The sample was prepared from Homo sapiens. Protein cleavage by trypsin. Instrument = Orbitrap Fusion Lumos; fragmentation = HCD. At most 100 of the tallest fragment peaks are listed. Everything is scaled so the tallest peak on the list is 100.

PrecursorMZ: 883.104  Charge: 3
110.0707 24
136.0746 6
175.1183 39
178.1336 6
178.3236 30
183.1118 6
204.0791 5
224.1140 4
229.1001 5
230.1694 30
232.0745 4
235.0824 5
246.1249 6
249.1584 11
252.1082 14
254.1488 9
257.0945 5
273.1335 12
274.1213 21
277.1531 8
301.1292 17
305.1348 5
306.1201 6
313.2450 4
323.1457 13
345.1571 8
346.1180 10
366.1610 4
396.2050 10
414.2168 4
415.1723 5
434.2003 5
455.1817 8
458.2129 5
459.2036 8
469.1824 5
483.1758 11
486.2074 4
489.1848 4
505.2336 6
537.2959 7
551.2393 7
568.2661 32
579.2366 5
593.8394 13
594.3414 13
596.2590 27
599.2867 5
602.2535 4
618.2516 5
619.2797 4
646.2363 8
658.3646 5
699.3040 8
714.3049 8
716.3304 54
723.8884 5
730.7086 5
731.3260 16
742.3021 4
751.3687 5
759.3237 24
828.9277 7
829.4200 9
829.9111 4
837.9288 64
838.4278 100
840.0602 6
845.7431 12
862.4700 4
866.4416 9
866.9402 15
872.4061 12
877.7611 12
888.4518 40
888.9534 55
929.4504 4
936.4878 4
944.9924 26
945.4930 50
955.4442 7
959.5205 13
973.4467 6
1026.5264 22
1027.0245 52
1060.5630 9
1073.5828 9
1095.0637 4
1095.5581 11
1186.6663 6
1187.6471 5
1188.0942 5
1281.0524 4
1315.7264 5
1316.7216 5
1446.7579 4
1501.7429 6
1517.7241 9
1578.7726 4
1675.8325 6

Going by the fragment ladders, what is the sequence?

The neutral mass of the precursor (m/z 883.104, 3+) is 2646.290 Da.

We read the y series from the C-terminus, starting from water plus a proton (19.018):
y1 175.1183: +156.1005 = R
y? 434.2003: +259.0820 = a gap that could be C(+57.02) + V, or M + Q
y? 505.2336: +71.0333 = A
y? 619.2797: +114.0461 = N
y? 716.3304: +97.0507 = P
y? 1073.5828: +357.2524 = K(+229.16)
y? 1186.6663: +113.0835 = L/I
y? 1315.7264: +129.0601 = E
y? 1446.7579: +131.0315 = M
Remainder from the last y ion to MH+: 1200.54 = an unassigned stretch

The b series goes from the N-terminus, and its starting value is a proton (1.007):
b2 274.1213: +273.1140 = a gap that could be C(+57.02) + L/I, or S + W
b3 345.1571: +71.0358 = A
b4 459.2036: +114.0465 = N
b5 596.2590: +137.0554 = H
b6 759.3237: +163.0647 = Y
b7 872.4061: +113.0824 = L/I
b8 973.4467: +101.0406 = T

The complement of y 1446.7579 lies 228.10 from b 973.4467: a gap that could be D + L/I, or E + V, or M + P, or N + N

So far the sequence reads [273.1140 Da]ANHYLT[228.10 Da]MELK[+229.1629]PNA[259.0820 Da]R, with masses in place of the unread parts. L stands for leucine or isoleucine, which have the same mass.

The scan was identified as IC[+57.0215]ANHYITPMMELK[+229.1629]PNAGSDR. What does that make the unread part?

The gap of 273.1140 is IC[+57.0215], calculated 273.115.
The gap of 228.10 is PM, calculated 228.093.
The gap of 259.0820 is GSD, calculated 259.080.
Total: 2646.292 Da calculated, 2646.290 Da from the precursor.

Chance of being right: 0.99
Assigned peaks: y1 +R = 175.12 | y4 +GSD = 434.20 | y5 +A = 505.23 | y6 +N = 619.28 | y7 +P = 716.33 | y8 +K[+229.1629] = 1073.58 | y8^2 = 537.30 | y9 +L = 1186.67 | y9^2 = 593.84 | y10 +E = 1315.73 | y10^2 = 658.36 | y11 +M = 1446.76 | y11^2 = 723.89 | y13^2 +PM = 837.93 | y14^2 +T = 888.45 | y15^2 +I = 944.99 | y16^2 +Y = 1026.53 | y17^2 +H = 1095.06 | b2 +IC[+57.0215] = 274.12 | b3 +A = 345.16 | b4 +N = 459.20 | b5 +H = 596.26 | b6 +Y = 759.32 | b7 +I = 872.41 | b8 +T = 973.45 | b12^2 = 731.33 | y6-NH3 = 602.25 | y7-NH3 = 699.30 | y13-H2O^2 = 828.93 | y13-NH3^2 = 829.42 | y15-NH3^2 = 936.49 | b5-NH3 = 579.24 | b6-NH3 = 742.30 | b8-H2O = 955.44 | a2 = 246.12 | a5 = 568.27 | internal C[+57.0215]A-CO = 204.08 | internal NH-CO = 224.11 | internal PM = 229.10 | internal C[+57.0215]A = 232.07 | internal YI-CO = 249.16 | internal NH = 252.11 | internal HY-CO = 273.13 | internal YI = 277.15 | internal HY = 301.13 | internal ANH = 323.15 | internal C[+57.0215]AN = 346.12 | internal NHY = 415.17 | internal C[+57.0215]ANH = 483.18 | internal ANHY = 486.21 | internal PMME = 489.18 | internal PMMELK[+229.1629] = 959.52 | immonium H = 110.07 | immonium Y = 136.07 | intact tag = 230.17 | y9^2 iso1 = 594.34 | y13^2 iso1 = 838.43 | y14^2 iso1 = 888.95 | y15^2 iso1 = 945.49 | y16^2 iso1 = 1027.02 | y10 iso1 = 1316.72